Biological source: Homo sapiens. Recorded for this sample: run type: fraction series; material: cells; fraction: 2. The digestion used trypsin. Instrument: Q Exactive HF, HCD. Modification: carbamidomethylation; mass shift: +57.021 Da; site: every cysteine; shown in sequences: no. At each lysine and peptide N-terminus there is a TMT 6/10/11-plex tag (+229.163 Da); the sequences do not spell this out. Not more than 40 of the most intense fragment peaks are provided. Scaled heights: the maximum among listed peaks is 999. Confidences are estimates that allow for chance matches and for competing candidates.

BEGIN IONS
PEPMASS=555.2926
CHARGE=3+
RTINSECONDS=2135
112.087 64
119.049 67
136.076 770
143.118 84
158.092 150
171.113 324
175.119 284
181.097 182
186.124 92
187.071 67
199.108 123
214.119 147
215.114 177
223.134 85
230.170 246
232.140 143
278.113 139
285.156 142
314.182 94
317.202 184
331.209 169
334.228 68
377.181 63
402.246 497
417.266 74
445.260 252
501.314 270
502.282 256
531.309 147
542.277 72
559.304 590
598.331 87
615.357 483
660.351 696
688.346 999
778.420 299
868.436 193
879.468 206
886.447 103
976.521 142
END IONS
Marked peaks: y1 +R at 175.119, y2 +G at 232.140, y3 +V at 331.209, y4 +A at 402.246, y5 +V at 501.314, y6 +N at 615.357, y7 +Y at 778.420, y8 +T at 879.468, y9 +P at 976.521, b1 +S at 317.202, b2 +Q at 445.260, b3 +G at 502.282, b4 +G at 559.304, b5 +E at 688.346, b7 +PT at 886.447, y1-NH3 at 158.092, y2-NH3 at 215.114, y3-NH3 at 314.182, y6-NH3 at 598.331, b4-NH3 at 542.277, b7-H2O at 868.436, a2 at 417.266, a4 at 531.309, a5 at 660.351, VA-CO internal at 143.118, VA internal at 171.113, PT-H2O internal at 181.097, NV-CO internal at 186.124, GE internal at 187.071, PT internal at 199.108, NV internal at 214.119, YN internal at 278.113, NVA internal at 285.156, YNV internal at 377.181, imm R-NH3 at 112.087, imm Y at 136.076, whole tag at 230.170
Suggested sequence: SQGGEPTYNVAVGR (confidence 99%)
Monoisotopic mass: 1662.8528 Da | Precursor error: +1.9 ppm | Bond coverage: 13 of 13 | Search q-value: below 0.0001 | Neutral mass: 1662.856 Da | Order not shown by the fragments: none